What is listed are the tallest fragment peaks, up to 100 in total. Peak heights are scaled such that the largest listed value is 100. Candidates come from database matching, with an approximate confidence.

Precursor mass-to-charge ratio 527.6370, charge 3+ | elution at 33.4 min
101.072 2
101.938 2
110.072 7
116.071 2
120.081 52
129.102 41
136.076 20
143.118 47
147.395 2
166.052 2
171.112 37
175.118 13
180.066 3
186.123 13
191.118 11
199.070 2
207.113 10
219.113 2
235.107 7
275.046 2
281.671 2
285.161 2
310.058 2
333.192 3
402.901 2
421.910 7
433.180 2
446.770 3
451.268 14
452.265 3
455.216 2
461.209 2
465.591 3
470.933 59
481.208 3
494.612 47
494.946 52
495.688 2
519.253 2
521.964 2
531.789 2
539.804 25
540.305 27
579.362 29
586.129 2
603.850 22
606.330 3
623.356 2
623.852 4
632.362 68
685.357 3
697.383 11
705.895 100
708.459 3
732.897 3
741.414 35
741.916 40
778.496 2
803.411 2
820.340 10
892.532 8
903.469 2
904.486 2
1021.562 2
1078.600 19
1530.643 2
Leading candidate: VAFGKGENAKKYLR (confident)
PTMs: none
Elemental formula: C72H117N21O19
Monoisotopic mass: 1579.8835 Da
Mass error: +3.6 ppm
Intensity explained: 85%
Backbone bonds with an ion: 10 of 13
Source protein: Microsomal glutathione S-transferase 1 (MGST1, P10620)
Protein's organism: Homo sapiens
Measured neutral mass: 1579.889 Da
What each peak is: y1 at 175.118 | y3 at 451.268 | y4 at 579.362 | y6 at 778.496 | y7 at 892.532 | y7++ at 446.770 | y9 at 1078.600 | y9++ at 539.804 | y10++ at 603.850 | y11++ at 632.362 | y11+++ at 421.910 | y12++ at 705.895 | y12+++ at 470.933 | y13++ at 741.414 | y13+++ at 494.612 | b2 at 171.112 | b8 at 803.411 | y4-NH3++ at 281.671 | y11-H2O++ at 623.356 | y11-NH3++ at 623.852 | y12-NH3++ at 697.383 | y13-NH3++ at 732.897 | a2 at 143.118 | parent-NH3+++ at 521.964 | internal GK at 186.123 | internal AF-CO at 191.118 | internal AF at 219.113 | internal FGK at 333.192 | Imm-F at 120.081 | Imm-Y at 136.076 | y13+++ iso1 at 494.946 | y9++ iso1 at 540.305 | y13++ iso1 at 741.916

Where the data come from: The sample was taken from Homo sapiens. Conditions of this sample: strain: HCC1143; material: cells; extract: HLA class I bound peptides (immunoprecipitation); method: Q Exactive. Fragmentation: HCD.